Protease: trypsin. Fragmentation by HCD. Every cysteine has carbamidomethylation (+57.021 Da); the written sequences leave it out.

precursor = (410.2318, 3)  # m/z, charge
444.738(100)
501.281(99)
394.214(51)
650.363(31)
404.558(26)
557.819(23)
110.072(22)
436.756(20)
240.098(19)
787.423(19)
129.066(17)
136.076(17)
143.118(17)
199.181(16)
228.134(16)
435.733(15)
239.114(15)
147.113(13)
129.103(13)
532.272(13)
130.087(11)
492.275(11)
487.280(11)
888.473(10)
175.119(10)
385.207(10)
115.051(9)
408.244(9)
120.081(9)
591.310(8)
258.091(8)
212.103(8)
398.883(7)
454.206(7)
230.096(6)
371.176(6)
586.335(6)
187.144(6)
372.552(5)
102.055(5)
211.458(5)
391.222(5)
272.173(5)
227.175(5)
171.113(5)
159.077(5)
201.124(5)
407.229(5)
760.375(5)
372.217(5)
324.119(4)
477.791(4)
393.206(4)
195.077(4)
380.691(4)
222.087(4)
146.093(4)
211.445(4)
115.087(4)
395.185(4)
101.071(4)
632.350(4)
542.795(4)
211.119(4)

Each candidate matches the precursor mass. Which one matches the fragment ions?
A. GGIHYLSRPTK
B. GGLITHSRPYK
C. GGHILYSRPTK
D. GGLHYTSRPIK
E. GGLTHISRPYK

It's B: GGLITHSRPYK. Matching b and y ions: 6 for A, 12 for B, 4 for C, 6 for D and 8 for E.

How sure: 99%
Peak annotations: 147.113 -> y1 +K, 407.229 -> y3 +PY, 650.363 -> y5 +SR, 787.423 -> y6 +H, 394.214 -> y6++, 888.473 -> y7 +T, 444.738 -> y7++, 501.281 -> y8++ +I, 557.819 -> y9++ +L, 372.217 -> y9+++, 586.335 -> y10++ +G, 391.222 -> y10+++, 115.051 -> b2 +GG, 228.134 -> b3 +L, 129.103 -> y1-H2O, 130.087 -> y1-NH3, 632.350 -> y5-H2O, 385.207 -> y6-H2O++, 435.733 -> y7-H2O++, 492.275 -> y8-H2O++, 404.558 -> precursor-NH3+++, 143.118 -> internal-GL-CO, 171.113 -> internal-GL, 199.181 -> internal-LI-CO, 211.119 -> internal-TH-CO, 227.175 -> internal-LI, 239.114 -> internal-TH, 110.072 -> imm(H), 136.076 -> imm(Y), 372.552 -> y9+++ M+1